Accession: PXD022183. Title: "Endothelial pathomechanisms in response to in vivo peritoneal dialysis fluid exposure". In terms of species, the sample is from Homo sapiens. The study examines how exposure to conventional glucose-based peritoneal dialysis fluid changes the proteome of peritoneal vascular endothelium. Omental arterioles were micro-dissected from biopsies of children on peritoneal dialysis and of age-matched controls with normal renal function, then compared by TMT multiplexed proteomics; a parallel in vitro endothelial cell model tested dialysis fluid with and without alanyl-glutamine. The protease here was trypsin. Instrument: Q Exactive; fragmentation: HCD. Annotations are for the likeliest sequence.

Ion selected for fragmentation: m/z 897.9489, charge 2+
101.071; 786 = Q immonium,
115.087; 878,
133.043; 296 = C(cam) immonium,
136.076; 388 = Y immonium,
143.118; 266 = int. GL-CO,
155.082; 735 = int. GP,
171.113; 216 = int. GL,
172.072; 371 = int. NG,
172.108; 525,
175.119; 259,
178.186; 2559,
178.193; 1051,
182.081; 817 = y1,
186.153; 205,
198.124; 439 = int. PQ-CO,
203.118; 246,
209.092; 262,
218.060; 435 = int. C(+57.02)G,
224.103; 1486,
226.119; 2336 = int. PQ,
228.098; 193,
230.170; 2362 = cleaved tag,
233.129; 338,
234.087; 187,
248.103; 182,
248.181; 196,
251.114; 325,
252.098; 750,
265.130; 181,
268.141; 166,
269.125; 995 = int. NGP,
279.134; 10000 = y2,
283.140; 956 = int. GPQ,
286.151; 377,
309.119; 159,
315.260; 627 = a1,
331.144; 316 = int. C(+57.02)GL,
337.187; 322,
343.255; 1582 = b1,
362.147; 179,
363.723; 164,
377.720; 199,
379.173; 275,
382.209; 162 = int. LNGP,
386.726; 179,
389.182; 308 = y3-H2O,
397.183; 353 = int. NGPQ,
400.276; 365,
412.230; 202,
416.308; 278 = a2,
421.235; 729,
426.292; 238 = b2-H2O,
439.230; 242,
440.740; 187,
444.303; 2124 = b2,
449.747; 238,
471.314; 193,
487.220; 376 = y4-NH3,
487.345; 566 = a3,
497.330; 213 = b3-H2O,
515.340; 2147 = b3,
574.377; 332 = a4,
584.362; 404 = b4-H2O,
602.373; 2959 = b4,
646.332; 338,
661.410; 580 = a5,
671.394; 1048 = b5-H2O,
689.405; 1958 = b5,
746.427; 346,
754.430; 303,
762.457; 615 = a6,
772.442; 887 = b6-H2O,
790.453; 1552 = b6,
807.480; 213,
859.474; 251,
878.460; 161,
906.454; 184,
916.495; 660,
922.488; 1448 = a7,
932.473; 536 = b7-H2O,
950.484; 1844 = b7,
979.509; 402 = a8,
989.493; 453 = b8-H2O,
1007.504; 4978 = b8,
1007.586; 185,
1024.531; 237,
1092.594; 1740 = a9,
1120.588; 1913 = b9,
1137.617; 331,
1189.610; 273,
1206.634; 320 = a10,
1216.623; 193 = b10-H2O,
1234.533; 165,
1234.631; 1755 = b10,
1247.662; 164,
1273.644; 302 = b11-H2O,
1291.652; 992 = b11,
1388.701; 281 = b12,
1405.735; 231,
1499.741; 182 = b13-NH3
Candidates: {"(+229.16)-LTASSTC(+57.02)GLNGPQPY": "99%"}
Modified residues: a TMT 6/10/11-plex tag on the N-terminus and carbamidomethylation on C7
Precursor mass error: +0.6 ppm
Explained intensity: 76%
Bonds covered: 14 of 14
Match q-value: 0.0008
Protein: Laminin subunit beta-2 (LAMB2, P55268)
Protein positions: 62-76
Organism: Homo sapiens
Neutral mass: 1793.883 Da
Order not shown by the fragments: none